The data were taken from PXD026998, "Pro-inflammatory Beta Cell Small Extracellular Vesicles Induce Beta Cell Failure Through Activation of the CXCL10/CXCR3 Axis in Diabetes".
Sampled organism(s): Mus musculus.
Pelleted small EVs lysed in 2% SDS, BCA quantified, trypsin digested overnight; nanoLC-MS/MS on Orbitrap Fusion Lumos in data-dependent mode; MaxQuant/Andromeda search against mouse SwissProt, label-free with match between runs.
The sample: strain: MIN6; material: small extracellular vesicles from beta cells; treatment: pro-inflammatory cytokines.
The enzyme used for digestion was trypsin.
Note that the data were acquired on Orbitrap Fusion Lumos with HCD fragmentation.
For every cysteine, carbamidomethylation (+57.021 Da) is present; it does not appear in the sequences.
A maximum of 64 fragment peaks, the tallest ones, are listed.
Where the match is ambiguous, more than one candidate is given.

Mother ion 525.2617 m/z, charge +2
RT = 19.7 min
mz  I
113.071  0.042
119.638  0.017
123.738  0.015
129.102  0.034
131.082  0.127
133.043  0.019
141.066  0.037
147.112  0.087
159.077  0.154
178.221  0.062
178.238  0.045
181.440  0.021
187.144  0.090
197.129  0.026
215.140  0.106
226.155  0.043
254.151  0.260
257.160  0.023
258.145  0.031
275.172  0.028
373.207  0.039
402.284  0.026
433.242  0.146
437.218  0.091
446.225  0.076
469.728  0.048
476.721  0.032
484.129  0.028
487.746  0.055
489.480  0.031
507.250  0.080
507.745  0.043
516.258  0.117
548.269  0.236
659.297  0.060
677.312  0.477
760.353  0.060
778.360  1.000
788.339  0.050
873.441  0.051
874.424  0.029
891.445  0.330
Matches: {"GTLTEDGTQK": "secure"}
Elemental formula: C42H72N12O19 | Intensity explained: 86% | Bond coverage: 7 of 9 | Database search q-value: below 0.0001 | Precursor neutral mass: 1048.509 Da | Order not fixed by the main ion series: G1-T2, G7-T8
Fragment matches: 147.11 (y1); 275.17 (y2); 433.24 (y4); 548.27 (y5); 677.31 (y6); 778.36 (y7); 891.45 (y8); 446.23 (y8++); 159.08 (b2); 373.21 (b4); 129.10 (y1-H2O); 257.16 (y2-H2O); 258.15 (y2-NH3); 659.30 (y6-H2O); 760.35 (y7-H2O); 873.44 (y8-H2O); 874.42 (y8-NH3); 437.22 (y8-H2O++); 487.75 (y9-H2O++); 141.07 (b2-H2O); 254.15 (b3-H2O); 131.08 (a2); 516.26 (precursor-H2O++); 187.14 (internal TL-CO); 197.13 (internal TL-H2O); 215.14 (internal TL)